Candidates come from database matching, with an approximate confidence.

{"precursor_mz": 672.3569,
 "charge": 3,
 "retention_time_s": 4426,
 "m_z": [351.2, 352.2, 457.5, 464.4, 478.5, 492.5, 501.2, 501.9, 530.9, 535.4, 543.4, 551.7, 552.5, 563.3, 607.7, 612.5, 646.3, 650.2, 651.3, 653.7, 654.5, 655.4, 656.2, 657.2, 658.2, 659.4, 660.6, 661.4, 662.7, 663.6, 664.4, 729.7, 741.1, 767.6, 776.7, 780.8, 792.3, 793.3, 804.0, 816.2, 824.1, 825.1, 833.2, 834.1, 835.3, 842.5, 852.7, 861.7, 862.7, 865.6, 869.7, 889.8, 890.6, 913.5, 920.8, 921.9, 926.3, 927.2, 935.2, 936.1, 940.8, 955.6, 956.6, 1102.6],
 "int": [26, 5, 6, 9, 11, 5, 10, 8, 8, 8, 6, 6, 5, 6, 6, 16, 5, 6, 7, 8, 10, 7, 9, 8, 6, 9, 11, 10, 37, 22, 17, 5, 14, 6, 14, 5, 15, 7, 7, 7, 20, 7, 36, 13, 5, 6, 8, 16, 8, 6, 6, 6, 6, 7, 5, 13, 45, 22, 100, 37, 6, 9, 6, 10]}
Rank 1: VKDLDASIAFYQEALGFK
Estimated confidence: high, 99%
Could also be: none
Modifications: none; Formula: C94H143N21O28; Precursor error: +3.8 ppm; Cleavages seen: 10 of 17; Source protein: Aldoketomutase (gloA, A0A0H1UM55); Measured neutral mass: 2014.049 Da; Residues the ladder does not order: V1-I8
Matched peaks: 351.2 y3+, 352.2 y3+ M+1, 457.5 b9++, 464.4 y4+, 478.5 y8++, 530.9 b10++, 535.4 y5+, 612.5 b11++, 664.4 y6+, 741.1 b13++, 776.7 b14++, 792.3 y7+, 793.3 y7+ M+1, 824.1 b15-H2O++, 833.2 b15++, 842.5 b8+, 852.7 b16-H2O++, 861.7 b16++, 913.5 b9+, 926.3 b17-H2O++, 935.2 b17++, 955.6 y8+, 956.6 y8+ M+1, 1102.6 y9+

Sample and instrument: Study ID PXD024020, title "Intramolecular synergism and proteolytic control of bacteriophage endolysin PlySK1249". Species listed for the study: Streptococcus agalactiae FSL S3-026 and Streptococcus dysgalactiae subsp. equisimilis SK1249. The protease used was trypsin. The fragment scans are low resolution (about ±0.5 m/z).